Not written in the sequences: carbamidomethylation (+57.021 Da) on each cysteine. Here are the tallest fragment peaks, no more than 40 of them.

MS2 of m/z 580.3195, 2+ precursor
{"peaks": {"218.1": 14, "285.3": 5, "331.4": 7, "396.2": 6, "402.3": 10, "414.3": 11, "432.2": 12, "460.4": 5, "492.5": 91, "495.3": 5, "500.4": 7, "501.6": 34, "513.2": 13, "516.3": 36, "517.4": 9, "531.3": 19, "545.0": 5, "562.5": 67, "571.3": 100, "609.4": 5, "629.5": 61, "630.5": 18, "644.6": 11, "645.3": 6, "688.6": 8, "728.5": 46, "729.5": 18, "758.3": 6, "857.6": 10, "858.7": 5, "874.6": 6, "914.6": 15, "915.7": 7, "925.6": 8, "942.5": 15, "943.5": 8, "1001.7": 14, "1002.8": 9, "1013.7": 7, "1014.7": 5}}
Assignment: ASSGEVLNAIAK - 99%
Mods: none
Backbone bonds with an ion: 11 of 11
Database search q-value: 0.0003
Organism: Thermaerobacillus caldiproteolyticus
Measured neutral mass: 1158.624 Da
Peak labels:
218.1: a3 or y2
331.4: y3
402.3: y4
414.3: b5-H2O
432.2: b5
492.5: y10-H2O(2+)
501.6: y10(2+)
513.2: b6-H2O
516.3: y5
517.4: y5 M+1
531.3: b6
545.0: y11(2+)
571.3: p-H2O(2+)
629.5: y6
630.5: y6 M+1
728.5: y7
729.5: y7 M+1
758.3: b8
857.6: y8
858.7: y8 M+1
914.6: y9
915.7: y9 M+1
925.6: b10-NH3
942.5: b10
943.5: b10 M+1
1001.7: y10
1002.8: y10 M+1
1013.7: b11
1014.7: b11 M+1

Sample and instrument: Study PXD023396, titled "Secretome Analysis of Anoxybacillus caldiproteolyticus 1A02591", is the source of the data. The biological material was derived from Thermaerobacillus caldiproteolyticus. Sample details: strain: 1A02591; material: culture supernatant (secretome); medium: casein medium (0.3% casein, 0.2% yeast extract, artificial seawater, pH 7.5); time: 12 h growth at 55°C; extract: TCA/acetone precipitated proteins, trypsin digest; genome: JAEILW000000000. Peptides were generated by digestion with trypsin. Instrument: LTQ Orbitrap Elite; fragmentation: CID. Low-resolution MS/MS; allow 0.5 m/z on fragment masses.